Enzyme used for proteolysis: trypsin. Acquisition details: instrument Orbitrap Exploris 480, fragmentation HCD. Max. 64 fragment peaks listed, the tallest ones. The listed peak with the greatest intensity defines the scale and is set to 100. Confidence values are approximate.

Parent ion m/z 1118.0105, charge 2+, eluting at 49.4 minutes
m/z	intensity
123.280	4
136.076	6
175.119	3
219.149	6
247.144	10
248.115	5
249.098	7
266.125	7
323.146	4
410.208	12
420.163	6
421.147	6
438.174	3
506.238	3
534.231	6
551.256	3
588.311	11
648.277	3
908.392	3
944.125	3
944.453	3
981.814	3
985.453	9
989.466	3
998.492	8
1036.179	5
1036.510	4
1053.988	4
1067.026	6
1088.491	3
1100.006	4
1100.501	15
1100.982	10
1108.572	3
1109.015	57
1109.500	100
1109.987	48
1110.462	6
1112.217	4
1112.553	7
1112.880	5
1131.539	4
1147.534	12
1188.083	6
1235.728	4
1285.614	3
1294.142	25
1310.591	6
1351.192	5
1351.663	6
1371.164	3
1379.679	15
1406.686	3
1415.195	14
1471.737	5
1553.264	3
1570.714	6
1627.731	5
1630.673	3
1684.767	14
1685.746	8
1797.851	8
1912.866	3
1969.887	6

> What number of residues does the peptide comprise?
22 residues in total.

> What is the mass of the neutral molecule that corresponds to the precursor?
By the relation M = (m/z − 1.00728) × 2, M is 2234.006 Da.

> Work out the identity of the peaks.
| m/z | ion |
|---|---|
| 175.119 | y(1) |
| 588.311 | y(6) |
| 989.466 | y(10) |
| 1147.534 | y(12) |
| 1310.591 | y(13) |
| 1570.714 | y(15) |
| 1627.731 | y(16) |
| 1684.767 | y(17) |
| 1797.851 | y(18) |
| 1912.866 | y(19) |
| 1969.887 | y(20) |
| 985.453 | y(20)^2 |
| 1053.988 | y(21)^2 |
| 266.125 | b(2) |
| 323.146 | b(3) |
| 438.174 | b(4) |
| 551.256 | b(5) |
| 1088.491 | b(10) |
| 248.115 | b(2)-H2O |
| 249.098 | b(2)-NH3 |
| 420.163 | b(4)-H2O |
| 421.147 | b(4)-NH3 |
| 534.231 | b(5)-NH3 |
| 648.277 | b(7)-NH3 |
| 908.392 | b(9)-NH3 |
| 1630.673 | b(16)-NH3 |
| 1109.015 | p-H2O^2 |
| 1109.500 | p-NH3^2 |
| 136.076 | immonium Y |

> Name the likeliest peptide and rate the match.
QHGN(deam)IGGPYYGTNTADTGTGPR
Probability correct: 99%
Runners-up: nothing close